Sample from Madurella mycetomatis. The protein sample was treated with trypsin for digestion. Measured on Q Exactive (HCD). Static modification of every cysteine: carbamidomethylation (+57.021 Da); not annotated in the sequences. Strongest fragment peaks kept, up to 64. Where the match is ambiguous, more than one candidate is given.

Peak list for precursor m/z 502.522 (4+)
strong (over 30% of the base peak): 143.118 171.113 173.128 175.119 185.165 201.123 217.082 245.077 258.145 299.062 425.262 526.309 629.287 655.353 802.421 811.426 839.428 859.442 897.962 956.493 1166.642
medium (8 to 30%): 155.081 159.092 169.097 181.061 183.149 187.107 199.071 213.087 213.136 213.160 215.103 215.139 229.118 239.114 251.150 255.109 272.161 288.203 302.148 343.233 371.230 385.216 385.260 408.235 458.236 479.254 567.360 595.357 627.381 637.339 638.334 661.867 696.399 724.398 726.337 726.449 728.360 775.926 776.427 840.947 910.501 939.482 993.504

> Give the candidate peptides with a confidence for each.
1. IVDELDRPLPGFETHLR	almost certain, 99%

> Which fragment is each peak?
155.081 (int(PG)), 175.119 (y1), 185.165 (a2), 187.107 (int(VD-CO)), 201.123 (int(LD-CO)), 213.136 (y3^2), 213.160 (b2), 215.103 (int(VD)), 217.082 (int(DE-CO)), 229.118 (int(LD)), 239.114 (int(TH)), 245.077 (int(DE)), 251.150 (int(HL)), 288.203 (y2), 302.148 (int(PGF)), 408.235 (y3-NH3), 425.262 (y3), 526.309 (y4), 637.339 (y5-H2O), 655.353 (y5), 661.867 (y11^2), 775.926 (y13^2), 776.427 (y13^2+i), 802.421 (y6), 859.442 (y7), 897.962 (y15^2), 956.493 (y8), 1166.642 (y10)

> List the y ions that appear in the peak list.
y1, y2, y3, y4, y5, y6, y7, y8, y10, y11, y13 and y15.

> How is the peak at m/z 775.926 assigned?
The peak at m/z 775.926 comes from y13^2, that is, the last 13 residues (LDRPLPGFETHLR), charge 2+.

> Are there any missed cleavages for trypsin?
No, none.

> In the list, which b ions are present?
b2.